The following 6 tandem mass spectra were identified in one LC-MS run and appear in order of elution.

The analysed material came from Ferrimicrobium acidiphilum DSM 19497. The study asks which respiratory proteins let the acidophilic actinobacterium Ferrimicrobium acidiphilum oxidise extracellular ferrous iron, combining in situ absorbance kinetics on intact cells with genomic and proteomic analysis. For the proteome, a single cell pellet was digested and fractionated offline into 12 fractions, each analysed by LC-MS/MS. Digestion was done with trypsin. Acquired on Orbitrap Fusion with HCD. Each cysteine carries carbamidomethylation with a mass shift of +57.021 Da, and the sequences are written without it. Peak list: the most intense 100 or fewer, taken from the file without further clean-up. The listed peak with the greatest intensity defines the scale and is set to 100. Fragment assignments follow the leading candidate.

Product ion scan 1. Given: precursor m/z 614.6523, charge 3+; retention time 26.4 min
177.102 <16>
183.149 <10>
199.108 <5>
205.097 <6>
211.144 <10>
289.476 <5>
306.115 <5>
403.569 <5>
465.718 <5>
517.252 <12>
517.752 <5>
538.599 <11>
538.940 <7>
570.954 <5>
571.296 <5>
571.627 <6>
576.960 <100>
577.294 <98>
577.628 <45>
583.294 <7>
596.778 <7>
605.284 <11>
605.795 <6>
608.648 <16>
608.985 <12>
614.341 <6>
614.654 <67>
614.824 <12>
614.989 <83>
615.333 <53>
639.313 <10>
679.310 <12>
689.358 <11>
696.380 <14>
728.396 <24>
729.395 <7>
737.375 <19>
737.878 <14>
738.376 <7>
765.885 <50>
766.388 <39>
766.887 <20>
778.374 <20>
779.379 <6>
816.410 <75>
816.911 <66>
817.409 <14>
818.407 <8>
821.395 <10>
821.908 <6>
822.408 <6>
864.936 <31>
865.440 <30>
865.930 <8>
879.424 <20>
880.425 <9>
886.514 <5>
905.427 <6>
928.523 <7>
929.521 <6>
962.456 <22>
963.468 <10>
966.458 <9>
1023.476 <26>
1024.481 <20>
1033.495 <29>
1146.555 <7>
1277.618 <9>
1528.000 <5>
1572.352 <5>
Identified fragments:
* 689.36 = y5
* 905.43 = y7
* 962.46 = y8
* 1033.50 = y9
* 517.25 = y9²⁺
* 1277.62 = y11
* 639.31 = y11²⁺
* 737.38 = y13²⁺
* 765.89 = y14²⁺
* 816.41 = y15²⁺
* 864.94 = y16²⁺
* 576.96 = y16³⁺
* 211.14 = b2
* 696.38 = b7
* 183.15 = a2
* 608.65 = parent-H2O³⁺
* 614.65 = parent³⁺
* 199.11 = internal PT
* 583.29 = internal PTGPVM
* 517.75 = y9²⁺ 13C
* 577.29 = y16³⁺ 13C
* 577.63 = y16³⁺ 13C2
* 608.99 = parent-H2O³⁺ 13C
* 614.99 = parent³⁺ 13C
* 737.88 = y13²⁺ 13C
* 738.38 = y13²⁺ 13C2
* 766.39 = y14²⁺ 13C
* 766.89 = y14²⁺ 13C2
* 816.91 = y15²⁺ 13C
* 817.41 = y15²⁺ 13C2
* 865.44 = y16²⁺ 13C
Ranking:
- LPTGPVMIAGSEEQKER | 99%
Mass error: -0.1 ppm
Explained intensity: 70%
Source protein: Acyl-CoA dehydrogenase (mmgC3, A0A0D8FUZ2)
Precursor neutral mass: 1840.935 Da

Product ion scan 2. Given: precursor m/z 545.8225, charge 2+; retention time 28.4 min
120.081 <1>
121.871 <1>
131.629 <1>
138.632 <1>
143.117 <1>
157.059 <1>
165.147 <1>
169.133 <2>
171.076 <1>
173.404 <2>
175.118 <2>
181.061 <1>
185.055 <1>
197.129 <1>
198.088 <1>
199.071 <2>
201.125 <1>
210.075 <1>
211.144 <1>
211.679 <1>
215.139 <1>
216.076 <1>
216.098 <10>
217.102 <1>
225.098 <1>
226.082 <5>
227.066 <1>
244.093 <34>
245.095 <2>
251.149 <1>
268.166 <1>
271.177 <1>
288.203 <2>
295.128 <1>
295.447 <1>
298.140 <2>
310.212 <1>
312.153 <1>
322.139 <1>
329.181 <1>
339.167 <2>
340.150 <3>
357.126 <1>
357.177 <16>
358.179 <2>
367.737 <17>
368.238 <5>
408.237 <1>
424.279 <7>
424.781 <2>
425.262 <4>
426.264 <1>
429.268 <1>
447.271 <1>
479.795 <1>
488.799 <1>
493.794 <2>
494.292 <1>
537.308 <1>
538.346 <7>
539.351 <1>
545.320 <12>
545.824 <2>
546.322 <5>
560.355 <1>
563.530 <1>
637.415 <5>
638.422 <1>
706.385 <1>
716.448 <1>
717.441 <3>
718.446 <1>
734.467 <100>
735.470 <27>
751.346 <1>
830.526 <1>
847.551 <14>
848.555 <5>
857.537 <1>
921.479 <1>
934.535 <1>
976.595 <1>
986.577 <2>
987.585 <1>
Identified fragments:
* 175.12 = y1
* 288.20 = y2
* 425.26 = y3
* 538.35 = y4
* 637.42 = y5
* 734.47 = y6
* 367.74 = y6²⁺
* 847.55 = y7
* 424.28 = y7²⁺
* 976.60 = y8
* 488.80 = y8²⁺
* 244.09 = b2
* 357.18 = b3
* 271.18 = y2-NH3
* 408.24 = y3-NH3
* 717.44 = y6-NH3
* 830.53 = y7-NH3
* 479.80 = y8-H2O²⁺
* 226.08 = b2-H2O
* 227.07 = b2-NH3
* 339.17 = b3-H2O
* 340.15 = b3-NH3
* 216.10 = a2
* 329.18 = a3
* 537.31 = parent-NH3²⁺
* 545.82 = parent²⁺
* 169.13 = internal PV-CO
* 197.13 = internal PV
* 211.14 = internal LP
* 251.15 = internal LH
* 310.21 = internal LPV
* 447.27 = internal PVLH
* 560.36 = internal PVLHL
* 217.10 = a2 13C
* 245.10 = b2 13C
* 358.18 = b3 13C
* 368.24 = y6²⁺ 13C
* 424.78 = y7²⁺ 13C
* 426.26 = y3 13C
* 539.35 = y4 13C
* 638.42 = y5 13C
* 718.45 = y6-NH3 13C
* 735.47 = y6 13C
* 848.56 = y7 13C
Ranking:
- NELPVLHLR | 99%
Mass error: +0.9 ppm
Explained intensity: 86%
Source protein: NADH-quinone oxidoreductase (nqo3, A0A0D8FYQ4)
Precursor neutral mass: 1089.630 Da

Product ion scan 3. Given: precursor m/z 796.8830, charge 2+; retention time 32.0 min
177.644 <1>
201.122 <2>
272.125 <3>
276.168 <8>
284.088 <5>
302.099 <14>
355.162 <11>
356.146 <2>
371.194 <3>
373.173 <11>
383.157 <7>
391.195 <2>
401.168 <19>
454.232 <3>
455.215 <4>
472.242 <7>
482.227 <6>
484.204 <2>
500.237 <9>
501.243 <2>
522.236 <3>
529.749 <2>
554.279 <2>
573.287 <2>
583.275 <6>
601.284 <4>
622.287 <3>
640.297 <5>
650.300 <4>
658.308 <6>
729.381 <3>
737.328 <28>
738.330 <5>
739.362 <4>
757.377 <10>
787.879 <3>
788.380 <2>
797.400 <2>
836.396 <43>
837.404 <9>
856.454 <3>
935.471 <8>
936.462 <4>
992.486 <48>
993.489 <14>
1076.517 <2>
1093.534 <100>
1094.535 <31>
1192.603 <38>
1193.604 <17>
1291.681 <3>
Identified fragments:
* 276.17 = y2
* 391.20 = y3
* 522.24 = y4
* 650.30 = y5
* 737.33 = y6
* 836.40 = y7
* 935.47 = y8
* 992.49 = y9
* 1093.53 = y10
* 1192.60 = y11
* 1291.68 = y12
* 302.10 = b3
* 401.17 = b4
* 500.24 = b5
* 601.28 = b6
* 658.31 = b7
* 757.38 = b8
* 1076.52 = y10-NH3
* 284.09 = b3-H2O
* 383.16 = b4-H2O
* 482.23 = b5-H2O
* 583.28 = b6-H2O
* 640.30 = b7-H2O
* 739.36 = b8-H2O
* 373.17 = a4
* 472.24 = a5
* 573.29 = a6
* 729.38 = a8
* 787.88 = parent-H2O²⁺
* 272.13 = internal GDV
* 371.19 = internal GDVV
* 501.24 = b5 13C
* 738.33 = y6 13C
* 788.38 = parent-H2O²⁺ 13C
* 837.40 = y7 13C
* 993.49 = y9 13C
* 1094.54 = y10 13C
* 1193.60 = y11 13C
Ranking:
- EGDVVTGVVSQMDTR | 99%
Mass error: +0.2 ppm
Explained intensity: 93%
Source protein: Transcription termination/antitermination protein NusA (nusA, A0A0D8FWS4)
Precursor neutral mass: 1591.751 Da

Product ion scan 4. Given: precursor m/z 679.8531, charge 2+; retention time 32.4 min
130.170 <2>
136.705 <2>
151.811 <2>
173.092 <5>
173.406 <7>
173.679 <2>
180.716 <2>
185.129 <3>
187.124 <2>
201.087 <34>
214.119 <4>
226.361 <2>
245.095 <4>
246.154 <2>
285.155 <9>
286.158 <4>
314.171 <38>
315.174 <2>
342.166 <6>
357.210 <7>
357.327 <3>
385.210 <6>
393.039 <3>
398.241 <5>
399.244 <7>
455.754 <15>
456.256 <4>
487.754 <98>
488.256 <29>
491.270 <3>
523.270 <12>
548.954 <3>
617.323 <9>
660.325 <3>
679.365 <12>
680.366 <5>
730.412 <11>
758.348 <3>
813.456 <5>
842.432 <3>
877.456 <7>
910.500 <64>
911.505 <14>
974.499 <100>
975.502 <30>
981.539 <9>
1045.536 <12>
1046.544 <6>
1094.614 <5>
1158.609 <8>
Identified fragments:
* 246.15 = y2
* 617.32 = y5
* 730.41 = y6
* 877.46 = y7
* 974.50 = y8
* 487.75 = y8²⁺
* 1045.54 = y9
* 523.27 = y9²⁺
* 1158.61 = y10
* 201.09 = b2
* 314.17 = b3
* 385.21 = b4
* 910.50 = y8-CH4SO
* 455.75 = y8-CH4SO²⁺
* 981.54 = y9-CH4SO
* 491.27 = y9-CH4SO²⁺
* 1094.61 = y10-CH4SO
* 173.09 = a2
* 185.13 = internal LA
* 245.10 = internal PM[+15.9949]
* 315.17 = b3 13C
* 456.26 = y8-CH4SO²⁺ 13C
* 488.26 = y8²⁺ 13C
* 911.51 = y8-CH4SO 13C
* 975.50 = y8 13C
* 1046.54 = y9 13C
Ranking:
- AELAPM[+15.9949]IEEIAR | 99%
Mass error: +0.4 ppm
Explained intensity: 84%
Source protein: Stress responsive A/B barrel domain protein (FEAC_00240, A0A0D8FXT5)
Precursor neutral mass: 1357.692 Da

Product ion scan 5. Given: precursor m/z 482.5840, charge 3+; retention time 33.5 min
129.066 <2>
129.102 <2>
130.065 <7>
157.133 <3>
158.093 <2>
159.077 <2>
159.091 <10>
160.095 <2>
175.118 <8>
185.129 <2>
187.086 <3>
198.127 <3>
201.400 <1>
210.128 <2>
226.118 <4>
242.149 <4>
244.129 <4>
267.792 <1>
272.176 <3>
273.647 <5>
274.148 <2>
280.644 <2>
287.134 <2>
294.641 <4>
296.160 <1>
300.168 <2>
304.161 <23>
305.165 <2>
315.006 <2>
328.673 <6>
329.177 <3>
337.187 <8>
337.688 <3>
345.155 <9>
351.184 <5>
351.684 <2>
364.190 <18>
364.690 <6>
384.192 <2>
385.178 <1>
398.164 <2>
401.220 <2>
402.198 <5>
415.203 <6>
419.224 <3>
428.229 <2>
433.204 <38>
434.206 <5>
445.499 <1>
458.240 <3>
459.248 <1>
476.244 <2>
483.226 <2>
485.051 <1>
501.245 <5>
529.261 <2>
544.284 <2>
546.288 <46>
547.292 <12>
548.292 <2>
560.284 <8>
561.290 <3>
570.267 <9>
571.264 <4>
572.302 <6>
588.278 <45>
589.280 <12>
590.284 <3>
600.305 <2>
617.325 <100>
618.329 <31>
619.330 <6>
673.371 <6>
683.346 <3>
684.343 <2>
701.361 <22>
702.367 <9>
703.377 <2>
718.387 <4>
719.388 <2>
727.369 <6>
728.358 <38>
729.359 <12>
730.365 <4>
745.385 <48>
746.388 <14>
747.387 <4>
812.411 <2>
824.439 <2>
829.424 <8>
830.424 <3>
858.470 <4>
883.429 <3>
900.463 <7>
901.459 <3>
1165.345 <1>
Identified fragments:
* 175.12 = y1
* 304.16 = y2
* 433.20 = y3
* 546.29 = y4
* 273.65 = y4²⁺
* 617.33 = y5
* 745.39 = y6
* 858.47 = y7
* 244.13 = b2
* 402.20 = b4
* 588.28 = b5
* 294.64 = b5²⁺
* 701.36 = b6
* 351.18 = b6²⁺
* 829.42 = b7
* 900.46 = b8
* 158.09 = y1-NH3
* 287.13 = y2-NH3
* 529.26 = y4-NH3
* 600.31 = y5-NH3
* 727.37 = y6-H2O
* 728.36 = y6-NH3
* 364.19 = y6-H2O²⁺
* 226.12 = b2-H2O
* 384.19 = b4-H2O
* 570.27 = b5-H2O
* 683.35 = b6-H2O
* 883.43 = b8-NH3
* 560.28 = a5
* 673.37 = a6
* 157.13 = internal AL-CO
* 159.08 = internal SA
* 185.13 = internal AL
* 242.15 = internal LQ
* 272.18 = internal WL-CO
* 300.17 = internal WL
* 345.16 = internal SAW
* 428.23 = internal WLQ
* 458.24 = internal SAWL
* 159.09 = Imm-W
* 160.10 = Imm-W 13C
* 274.15 = y4²⁺ 13C
* 305.17 = y2 13C
* 351.68 = b6²⁺ 13C
* 364.69 = y6-H2O²⁺ 13C
* 434.21 = y3 13C
* 547.29 = y4 13C
* 548.29 = y4 13C2
* 561.29 = a5 13C
* 589.28 = b5 13C
* 590.28 = b5 13C2
* 618.33 = y5 13C
* 619.33 = y5 13C2
* 684.34 = b6-H2O 13C
* 702.37 = b6 13C
* 703.38 = b6 13C2
* 729.36 = y6-NH3 13C
* 730.37 = y6-NH3 13C2
* 746.39 = y6 13C
* 747.39 = y6 13C2
* 830.42 = b7 13C
* 901.46 = b8 13C
Ranking:
- DKSAWLQALEER | 99%
Mass error: -0.6 ppm
Explained intensity: 87%
Source protein: Uncharacterized protein (FEAC_18820, A0A0D8FSZ4)
Precursor neutral mass: 1444.730 Da

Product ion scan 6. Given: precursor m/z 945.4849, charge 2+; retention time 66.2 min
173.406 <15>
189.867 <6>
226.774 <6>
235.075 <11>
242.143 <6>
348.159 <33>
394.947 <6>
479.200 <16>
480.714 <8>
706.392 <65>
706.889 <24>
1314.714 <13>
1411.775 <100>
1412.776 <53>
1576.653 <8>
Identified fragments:
* 1314.71 = y12
* 1411.78 = y13
* 706.39 = y13²⁺
* 235.08 = b2
* 348.16 = b3
* 479.20 = b4
* 706.89 = y13²⁺ 13C
* 1412.78 = y13 13C
Ranking:
- SM[+15.9949]LMPPIEVLLEETGSK | 90%
Mass error: +1.4 ppm
Explained intensity: 85%
Source protein: DNA-directed RNA polymerase subunit omega (rpoZ, A0A0D8FST9)
Precursor neutral mass: 1888.955 Da